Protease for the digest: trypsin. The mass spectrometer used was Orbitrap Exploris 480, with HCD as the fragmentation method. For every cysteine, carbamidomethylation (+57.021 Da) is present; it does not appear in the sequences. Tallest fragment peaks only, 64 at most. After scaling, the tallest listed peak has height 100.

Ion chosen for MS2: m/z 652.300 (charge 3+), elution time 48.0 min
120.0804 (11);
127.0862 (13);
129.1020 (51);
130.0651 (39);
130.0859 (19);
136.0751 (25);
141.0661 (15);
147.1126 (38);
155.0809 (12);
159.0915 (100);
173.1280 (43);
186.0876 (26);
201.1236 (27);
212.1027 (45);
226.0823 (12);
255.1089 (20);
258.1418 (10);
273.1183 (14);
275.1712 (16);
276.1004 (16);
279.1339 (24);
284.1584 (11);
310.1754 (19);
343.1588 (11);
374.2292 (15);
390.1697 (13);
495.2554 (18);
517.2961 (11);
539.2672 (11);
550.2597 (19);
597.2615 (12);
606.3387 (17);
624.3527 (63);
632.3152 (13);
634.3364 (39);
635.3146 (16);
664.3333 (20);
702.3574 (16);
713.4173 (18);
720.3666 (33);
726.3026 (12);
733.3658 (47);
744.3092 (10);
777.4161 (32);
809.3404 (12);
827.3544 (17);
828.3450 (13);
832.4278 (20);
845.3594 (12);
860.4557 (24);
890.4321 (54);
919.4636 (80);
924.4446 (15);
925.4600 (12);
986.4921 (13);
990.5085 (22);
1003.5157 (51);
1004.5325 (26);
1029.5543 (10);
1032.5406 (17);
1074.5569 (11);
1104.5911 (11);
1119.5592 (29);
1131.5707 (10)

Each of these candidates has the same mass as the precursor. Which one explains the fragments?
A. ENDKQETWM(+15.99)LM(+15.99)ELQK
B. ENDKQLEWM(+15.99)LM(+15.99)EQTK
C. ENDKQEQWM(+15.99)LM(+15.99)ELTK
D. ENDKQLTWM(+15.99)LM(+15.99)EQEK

Best fit: A
b and y ion matches: 8 for A, 1 for B, 2 for C and 1 for D.

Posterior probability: 99%
Fragment assignments: 159.0915 W immonium | 129.1020 y1-H2O | 147.1126 y1 | 777.4161 y6 | 860.4557 y7-CH4SO | 664.3333 y5 | 130.0859 y1-NH3 | 713.4173 y6-CH4SO | 827.3544 b7-H2O | 275.1712 y2 | 924.4446 y7 | 390.1697 internal LM(+15.99)E | 828.3450 b7-NH3 | 726.3026 b6-H2O | 597.2615 b5-H2O | 226.0823 b2-H2O | 845.3594 b7 | 517.2961 y4 | 258.1418 y2-NH3 | 744.3092 b6